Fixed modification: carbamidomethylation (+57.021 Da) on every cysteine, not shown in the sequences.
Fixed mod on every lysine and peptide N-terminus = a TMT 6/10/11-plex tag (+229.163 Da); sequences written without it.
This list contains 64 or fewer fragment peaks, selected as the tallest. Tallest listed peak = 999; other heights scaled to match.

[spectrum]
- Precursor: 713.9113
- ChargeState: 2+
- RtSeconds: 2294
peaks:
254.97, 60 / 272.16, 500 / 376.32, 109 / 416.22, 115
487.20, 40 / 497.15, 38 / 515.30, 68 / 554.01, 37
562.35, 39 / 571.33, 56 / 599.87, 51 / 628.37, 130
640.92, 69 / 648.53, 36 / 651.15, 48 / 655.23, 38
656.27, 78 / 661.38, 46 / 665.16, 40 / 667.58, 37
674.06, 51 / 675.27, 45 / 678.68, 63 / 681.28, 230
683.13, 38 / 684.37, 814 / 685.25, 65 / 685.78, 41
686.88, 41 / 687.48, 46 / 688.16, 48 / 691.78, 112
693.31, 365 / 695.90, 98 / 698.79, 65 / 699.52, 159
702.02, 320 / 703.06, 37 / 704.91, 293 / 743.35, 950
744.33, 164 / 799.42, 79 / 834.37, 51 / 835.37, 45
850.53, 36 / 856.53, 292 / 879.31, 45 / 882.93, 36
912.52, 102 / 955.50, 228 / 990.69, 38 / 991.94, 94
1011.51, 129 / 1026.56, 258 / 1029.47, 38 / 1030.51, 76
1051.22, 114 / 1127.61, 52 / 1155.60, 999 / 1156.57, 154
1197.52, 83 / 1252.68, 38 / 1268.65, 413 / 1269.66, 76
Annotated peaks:
mz,ion
1155.60,b9
743.35,b5
684.37,y6
272.16,y2
704.91,prec-H2O²⁺
856.53,b6
1026.56,b8
955.50,b7
744.33,b5 13C
1156.57,b9 13C
628.37,b4
1011.51,y9
416.22,b2
912.52,y8
799.42,y7
515.30,b3
685.25,y6 13C
571.33,y5
1127.61,a9
487.20,a3
1252.68,b10
Sequences that fit:
1) GEVLDIVAEPR (high, 99%)
Mods: only the fixed ones; Molecular formula: C60[13C]4H108N15[15N]O20; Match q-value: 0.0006; Source protein: Exoribonuclease 2 (rnb, Q8X7D6); Precursor neutral mass: 1425.808 Da; Stretches of unproven order: G1-E2

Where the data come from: Species: Escherichia coli. Recorded for this sample: strain: DH5-alpha; material: cell lysate digest; medium: LB broth. The peptides result from digestion with trypsin. How were the spectra acquired? On Orbitrap Fusion, using CID. Fragment m/z values are accurate only to about 0.5.